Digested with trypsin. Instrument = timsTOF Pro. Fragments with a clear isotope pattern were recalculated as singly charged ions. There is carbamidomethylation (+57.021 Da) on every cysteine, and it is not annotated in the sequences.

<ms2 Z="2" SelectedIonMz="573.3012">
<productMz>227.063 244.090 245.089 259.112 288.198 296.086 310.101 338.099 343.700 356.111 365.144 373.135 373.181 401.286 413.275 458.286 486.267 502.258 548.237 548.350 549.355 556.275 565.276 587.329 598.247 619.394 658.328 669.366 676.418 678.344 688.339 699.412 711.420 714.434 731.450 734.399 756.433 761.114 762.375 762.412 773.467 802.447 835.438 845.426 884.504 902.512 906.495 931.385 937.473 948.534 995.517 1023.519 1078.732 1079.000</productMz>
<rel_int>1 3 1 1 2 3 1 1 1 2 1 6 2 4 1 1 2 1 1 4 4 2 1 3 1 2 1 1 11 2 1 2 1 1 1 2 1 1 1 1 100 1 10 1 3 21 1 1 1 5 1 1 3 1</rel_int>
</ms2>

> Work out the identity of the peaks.
288.198,y2
401.286,y3
548.350,y4
619.394,y5
676.418,y6
773.467,y7
902.512,y8
244.090,b2
373.135,b3
598.247,b6
756.433,y7-NH3
884.504,y8-H2O
227.063,b2-NH3
356.111,b3-NH3

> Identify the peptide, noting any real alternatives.
DQEPGAFIIR (99%)

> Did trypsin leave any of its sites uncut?
It has none.

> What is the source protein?
Tensin-1 (TNS1, Q9HBL0), residues 1583 to 1592.